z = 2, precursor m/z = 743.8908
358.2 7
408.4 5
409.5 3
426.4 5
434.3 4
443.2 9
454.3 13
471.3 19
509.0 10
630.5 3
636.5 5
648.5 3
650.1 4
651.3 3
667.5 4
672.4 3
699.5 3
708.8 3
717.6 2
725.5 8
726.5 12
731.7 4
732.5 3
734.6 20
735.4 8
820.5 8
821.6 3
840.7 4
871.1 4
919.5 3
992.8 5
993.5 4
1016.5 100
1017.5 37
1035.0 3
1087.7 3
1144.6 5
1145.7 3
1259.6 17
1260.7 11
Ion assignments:
434.3  y4
443.2  a5
454.3  b5-17
471.3  b5
509.0  y10^2
648.5  y6
667.5  b7
734.6  precursor-18^2
820.5  y8
919.5  y9
1016.5  y10
1017.5  y10 M+1
1087.7  y11
1144.6  y12
1145.7  y12 M+1
1259.6  y13
1260.7  y13 M+1
First choice: NIDGAPVGDTITSVK, probability 0.99
Mass error: -0.3 ppm
Backbone bonds with an ion: 8 of 14
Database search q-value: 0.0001

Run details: Organisms in this study: Bathymodiolus thermophilus and Bathymodiolus azoricus. Sample conditions: material: gill tissue. Protease used: trypsin. Fragment m/z values are accurate only to about 0.5.